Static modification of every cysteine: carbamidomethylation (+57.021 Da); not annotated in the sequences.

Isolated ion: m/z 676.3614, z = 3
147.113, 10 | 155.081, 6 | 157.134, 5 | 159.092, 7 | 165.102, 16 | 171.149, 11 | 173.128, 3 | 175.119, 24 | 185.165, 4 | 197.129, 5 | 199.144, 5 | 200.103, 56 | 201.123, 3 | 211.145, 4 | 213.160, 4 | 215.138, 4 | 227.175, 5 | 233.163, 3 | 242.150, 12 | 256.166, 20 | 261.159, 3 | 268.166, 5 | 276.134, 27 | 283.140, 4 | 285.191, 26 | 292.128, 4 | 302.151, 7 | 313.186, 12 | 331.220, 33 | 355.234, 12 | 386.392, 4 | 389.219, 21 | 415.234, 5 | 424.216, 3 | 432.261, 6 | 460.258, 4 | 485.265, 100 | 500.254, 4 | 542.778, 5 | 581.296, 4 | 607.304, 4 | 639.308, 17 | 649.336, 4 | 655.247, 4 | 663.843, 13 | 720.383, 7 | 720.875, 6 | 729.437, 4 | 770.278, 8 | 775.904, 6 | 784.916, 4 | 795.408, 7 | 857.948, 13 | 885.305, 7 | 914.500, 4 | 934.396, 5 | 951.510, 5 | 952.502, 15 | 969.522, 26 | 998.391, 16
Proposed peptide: AGALFQLLEDPGQAVADRR
How sure: confident, 99%
Modifications: none; Formula: C88H143N27O28; Precursor mass error: +1.4 ppm; Cleavages seen: 10 of 18; Taxon: Mus musculus; Measured neutral mass: 2026.062 Da; Stretches of unproven order: A1-A3, P11-D17
Annotation:
ion	m/z
y(1)+	175.119
y(2)+	331.220
y(9)+	969.522
y(9)++	485.265
y(10)++	542.778
y(11)++	607.304
y(12)++	663.843
y(13)++	720.383
y(15)++	857.948
b(3)+	200.103
b(4)+	313.186
b(5)+	460.258
y(4)-NH3+	500.254
y(9)-H2O+	951.510
y(9)-NH3+	952.502
y(14)-NH3++	775.904
a(4)+	285.191
a(5)+	432.261
PG internal	155.081
LL internal	227.175
LF-CO internal	233.163
QL internal	242.150
LF internal	261.159
FQ internal	276.134
PGQ internal	283.140
QLL internal	355.234
LFQ internal	389.219

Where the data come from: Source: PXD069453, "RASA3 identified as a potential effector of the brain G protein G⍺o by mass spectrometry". Organism: Mus musculus. The study asks whether activated Gαo directly binds effector proteins in the brain. Gαo complexes were immunopurified from mouse brain lysates pretreated with GDP or GTPγS, with control IgG immunoprecipitations as negative controls, in triplicate, and analysed by LC-MS/MS to find proteins enriched with active Gαo. Conditions of this sample: material: whole brain lysate immunoprecipitate; treatment: control IgG IP; extract: gel plug in-gel tryptic digest. Proteolysis was carried out with trypsin. Measurements were performed with Q Exactive Plus as the instrument.